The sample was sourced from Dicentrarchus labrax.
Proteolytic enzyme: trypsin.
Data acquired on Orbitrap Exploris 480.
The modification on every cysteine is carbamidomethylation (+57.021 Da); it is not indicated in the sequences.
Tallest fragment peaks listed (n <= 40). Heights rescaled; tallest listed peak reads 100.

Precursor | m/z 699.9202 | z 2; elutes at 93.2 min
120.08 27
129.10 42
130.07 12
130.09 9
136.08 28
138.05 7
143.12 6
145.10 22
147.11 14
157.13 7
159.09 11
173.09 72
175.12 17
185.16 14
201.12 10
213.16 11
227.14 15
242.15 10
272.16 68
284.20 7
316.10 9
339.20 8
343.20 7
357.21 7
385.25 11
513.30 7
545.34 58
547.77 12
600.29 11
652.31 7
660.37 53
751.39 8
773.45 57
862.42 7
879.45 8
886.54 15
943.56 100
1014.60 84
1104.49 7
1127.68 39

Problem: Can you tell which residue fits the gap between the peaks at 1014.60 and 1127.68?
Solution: The gap amounts to 113.08; the matching residue is leucine or isoleucine (L/I) at residue mass 113.08.

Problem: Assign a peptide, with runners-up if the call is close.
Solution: TAVLAGLLN[+0.9840]SLGLR (confidence 99%)

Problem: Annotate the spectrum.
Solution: 145.10 is a(2), 173.09 is b(2), 175.12 is y(1), 185.16 is internal-VL-CO, 201.12 is internal-SL, 213.16 is internal-VL, 242.15 is internal-LAG, 272.16 is b(3), 284.20 is internal-AVL, 385.25 is b(4), 513.30 is b(6), 545.34 is y(5), 660.37 is y(6), 773.45 is y(7), 886.54 is y(8), 943.56 is y(9), 1014.60 is y(10), 1127.68 is y(11)

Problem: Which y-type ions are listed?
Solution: y1, y5, y6, y7, y8, y9, y10 and y11.

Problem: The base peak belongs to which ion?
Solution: You are looking at y(9) at m/z 943.56, which corresponds to the last 9 residues (GLLNSLGLR), charge 1+.

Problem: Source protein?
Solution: Angiotensinogen (agt, A0A8C4E112), residues 85 to 98.

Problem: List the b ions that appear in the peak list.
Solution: b2, b3, b4 and b6.